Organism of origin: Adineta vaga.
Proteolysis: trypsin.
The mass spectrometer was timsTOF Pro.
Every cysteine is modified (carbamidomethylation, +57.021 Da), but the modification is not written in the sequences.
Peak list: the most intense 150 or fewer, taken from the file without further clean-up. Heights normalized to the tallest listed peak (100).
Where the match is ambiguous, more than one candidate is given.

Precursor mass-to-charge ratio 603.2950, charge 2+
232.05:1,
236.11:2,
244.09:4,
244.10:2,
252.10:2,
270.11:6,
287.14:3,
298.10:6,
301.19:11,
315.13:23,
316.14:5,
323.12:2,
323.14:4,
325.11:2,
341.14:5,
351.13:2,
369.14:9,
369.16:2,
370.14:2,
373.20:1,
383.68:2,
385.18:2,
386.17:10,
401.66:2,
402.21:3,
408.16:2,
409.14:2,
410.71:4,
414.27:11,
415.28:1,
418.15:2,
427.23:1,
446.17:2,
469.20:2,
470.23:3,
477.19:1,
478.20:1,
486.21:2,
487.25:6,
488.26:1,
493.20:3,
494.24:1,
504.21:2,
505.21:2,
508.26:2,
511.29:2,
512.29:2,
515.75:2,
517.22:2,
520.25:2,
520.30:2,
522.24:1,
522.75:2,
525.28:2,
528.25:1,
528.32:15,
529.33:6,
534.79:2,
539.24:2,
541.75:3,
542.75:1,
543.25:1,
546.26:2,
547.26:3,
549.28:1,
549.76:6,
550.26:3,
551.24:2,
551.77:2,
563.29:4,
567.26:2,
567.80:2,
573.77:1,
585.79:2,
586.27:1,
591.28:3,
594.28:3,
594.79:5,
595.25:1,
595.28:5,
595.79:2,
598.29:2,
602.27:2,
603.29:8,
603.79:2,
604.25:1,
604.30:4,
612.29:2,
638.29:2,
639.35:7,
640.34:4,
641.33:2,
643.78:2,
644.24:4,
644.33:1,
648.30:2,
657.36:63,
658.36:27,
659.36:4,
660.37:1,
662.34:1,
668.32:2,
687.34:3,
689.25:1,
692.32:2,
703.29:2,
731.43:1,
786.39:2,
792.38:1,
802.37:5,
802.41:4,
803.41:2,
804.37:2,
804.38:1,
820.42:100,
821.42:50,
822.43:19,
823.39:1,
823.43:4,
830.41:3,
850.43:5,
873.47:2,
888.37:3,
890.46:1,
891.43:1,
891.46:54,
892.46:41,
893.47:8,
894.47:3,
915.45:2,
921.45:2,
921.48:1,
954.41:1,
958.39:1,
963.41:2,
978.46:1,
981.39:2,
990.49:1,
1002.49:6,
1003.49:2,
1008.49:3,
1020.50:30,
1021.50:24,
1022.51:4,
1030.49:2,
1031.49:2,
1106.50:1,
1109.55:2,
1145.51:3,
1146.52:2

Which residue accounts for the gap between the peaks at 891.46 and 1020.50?
The interval measures 129.04 and matches glutamate (E), residue mass 129.04.

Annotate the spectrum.
| m/z | ion |
|---|---|
| 301.19 | y3 +GPK |
| 414.27 | y4 +L |
| 528.32 | y5 +N |
| 657.36 | y6 +E |
| 820.42 | y7 +Y |
| 410.71 | y7 2+ |
| 891.46 | y8 +A |
| 1020.50 | y9 +E |
| 315.13 | b3 +ANE |
| 386.17 | b4 +A |
| 511.29 | y5-NH3 |
| 639.35 | y6-H2O |
| 802.41 | y7-H2O |
| 1002.49 | y9-H2O |
| 298.10 | b3-NH3 |
| 369.14 | b4-NH3 |
| 888.37 | b8-NH3 |
| 287.14 | a3 |
| 594.79 | parent-NH3 2+ |
| 603.29 | parent 2+ |
| 244.09 | int. NE |
| 478.20 | int. NEAY |
| 493.20 | int. EAYE |
| 316.14 | b3 iso1 |
| 370.14 | b4-NH3 iso1 |
| 415.28 | y4 iso1 |
| 529.33 | y5 iso1 |
| 603.79 | parent 2+ iso1 |
| 658.36 | y6 iso1 |
| 659.36 | y6 iso2 |
| 660.37 | y6 iso3 |
| 803.41 | y7-H2O iso1 |
| 821.42 | y7 iso1 |
| 822.43 | y7 iso2 |
| 823.43 | y7 iso3 |
| 892.46 | y8 iso1 |
| 893.47 | y8 iso2 |
| 894.47 | y8 iso3 |
| 1003.49 | y9-H2O iso1 |
| 1021.50 | y9 iso1 |
| 1022.51 | y9 iso2 |

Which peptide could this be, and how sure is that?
{"ANEAYENLGPK": 0.99}

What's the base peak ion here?
The identity of the m/z 820.42 peak is y7: the last 7 residues (YENLGPK), charge 1+.

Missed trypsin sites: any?
Missed sites: 0.

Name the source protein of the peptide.
Lea-1B' (D4NWG0), residues 98 to 108 (other genes whose proteins hold it: 1).

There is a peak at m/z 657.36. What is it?
m/z 657.36 corresponds to y6, i.e. the last 6 residues (ENLGPK), charge 1+.